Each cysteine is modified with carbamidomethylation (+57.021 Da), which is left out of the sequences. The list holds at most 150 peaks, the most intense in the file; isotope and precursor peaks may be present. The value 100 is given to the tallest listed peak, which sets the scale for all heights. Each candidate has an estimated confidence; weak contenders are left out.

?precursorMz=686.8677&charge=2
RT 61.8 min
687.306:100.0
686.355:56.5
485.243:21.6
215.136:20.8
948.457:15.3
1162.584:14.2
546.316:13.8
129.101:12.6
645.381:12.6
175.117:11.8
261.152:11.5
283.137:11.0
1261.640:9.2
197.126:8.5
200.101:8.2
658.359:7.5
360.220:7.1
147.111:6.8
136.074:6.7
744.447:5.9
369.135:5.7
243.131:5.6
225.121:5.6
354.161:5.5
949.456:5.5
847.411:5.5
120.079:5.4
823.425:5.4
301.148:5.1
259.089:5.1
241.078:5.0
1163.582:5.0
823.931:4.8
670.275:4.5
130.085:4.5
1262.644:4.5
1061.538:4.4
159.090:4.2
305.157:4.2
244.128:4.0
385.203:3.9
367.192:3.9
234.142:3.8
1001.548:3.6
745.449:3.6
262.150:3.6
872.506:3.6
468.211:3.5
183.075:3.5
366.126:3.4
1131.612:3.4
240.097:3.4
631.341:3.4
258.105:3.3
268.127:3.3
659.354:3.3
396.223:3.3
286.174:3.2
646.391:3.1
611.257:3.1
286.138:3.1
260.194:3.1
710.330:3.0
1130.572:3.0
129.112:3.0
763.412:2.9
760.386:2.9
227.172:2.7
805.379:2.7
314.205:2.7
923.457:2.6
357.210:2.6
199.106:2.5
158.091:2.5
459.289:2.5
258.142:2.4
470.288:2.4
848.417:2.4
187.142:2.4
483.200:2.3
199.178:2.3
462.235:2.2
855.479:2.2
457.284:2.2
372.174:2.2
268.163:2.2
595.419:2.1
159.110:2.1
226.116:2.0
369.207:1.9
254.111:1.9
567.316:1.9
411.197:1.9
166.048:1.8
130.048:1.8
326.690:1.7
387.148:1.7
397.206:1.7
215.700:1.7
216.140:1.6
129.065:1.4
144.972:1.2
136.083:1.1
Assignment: ELEEQVVSVVNK
Chance of being right: 0.99
Close rivals: -
Mods: none | Monoisotopic mass: 1371.7246 Da | Explained intensity: 25% | Bond coverage: 10 of 11 | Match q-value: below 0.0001 | Observed mass: 1371.721 Da | Residues the ladder does not order: E1-L2
Annotated peaks: 147.111 is y1; 261.152 is y2; 360.220 is y3; 459.289 is y4; 546.316 is y5; 645.381 is y6; 744.447 is y7; 872.506 is y8; 1001.548 is y9; 243.131 is b2; 372.174 is b3; 129.101 is y1-H2O; 130.085 is y1-NH3; 244.128 is y2-NH3; 855.479 is y8-NH3; 225.121 is b2-H2O; 354.161 is b3-H2O; 483.200 is b4-H2O; 611.257 is b5-H2O; 710.330 is b6-H2O; 215.136 is a2; 268.163 is int. VVS-H2O; 286.174 is int. VVS; 369.135 is int. EEQ-H2O; 387.148 is int. EEQ; 216.140 is a2 isotope; 745.449 is y7 isotope

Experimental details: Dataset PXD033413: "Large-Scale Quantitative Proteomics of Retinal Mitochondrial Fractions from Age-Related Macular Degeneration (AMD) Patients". The sample was prepared from Homo sapiens. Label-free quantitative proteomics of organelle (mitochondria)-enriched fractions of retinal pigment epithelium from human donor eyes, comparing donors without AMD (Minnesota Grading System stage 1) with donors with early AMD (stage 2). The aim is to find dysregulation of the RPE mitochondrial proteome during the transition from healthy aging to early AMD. Enzymatic digestion was performed using trypsin. For these measurements the instrument was Orbitrap Fusion Lumos.